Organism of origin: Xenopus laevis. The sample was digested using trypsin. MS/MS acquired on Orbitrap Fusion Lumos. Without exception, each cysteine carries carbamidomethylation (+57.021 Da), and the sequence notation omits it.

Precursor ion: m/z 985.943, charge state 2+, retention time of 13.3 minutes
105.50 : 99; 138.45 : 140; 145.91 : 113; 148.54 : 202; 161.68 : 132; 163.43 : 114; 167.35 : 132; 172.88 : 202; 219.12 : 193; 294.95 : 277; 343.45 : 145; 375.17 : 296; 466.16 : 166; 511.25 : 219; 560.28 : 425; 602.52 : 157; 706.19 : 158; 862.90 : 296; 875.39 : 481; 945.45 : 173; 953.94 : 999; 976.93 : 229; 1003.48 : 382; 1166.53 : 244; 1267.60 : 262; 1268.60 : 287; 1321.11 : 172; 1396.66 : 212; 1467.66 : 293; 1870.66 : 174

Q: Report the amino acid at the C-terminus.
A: Arginine, written R.

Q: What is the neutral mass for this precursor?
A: Using (m/z − 1.00728) × 2, the mass is 1969.871 Da.

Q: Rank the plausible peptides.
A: M(+15.99)VQEAETYKAEDEQQR [high, 99%]

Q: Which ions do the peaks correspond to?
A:
m/z 219.12: a2
m/z 375.17: b3
m/z 560.28: y4
m/z 862.90: y14 2+
m/z 875.39: y7
m/z 953.94: parent-CH4SO 2+
m/z 976.93: parent-H2O 2+
m/z 1003.48: y8
m/z 1166.53: y9
m/z 1267.60: y10
m/z 1268.60: y10 13C
m/z 1396.66: y11
m/z 1467.66: y12

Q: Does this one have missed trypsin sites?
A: The count is 1, after K9.

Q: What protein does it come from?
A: Heat shock 70 kDa protein (hspa8.L, Q7ZTK6), residues 518 to 533 (other genes whose proteins hold it: 1).

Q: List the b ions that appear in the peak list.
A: b3.

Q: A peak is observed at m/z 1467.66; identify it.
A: For m/z 1467.66, the assignment is y12: the last 12 residues (AETYKAEDEQQR), charge 1+.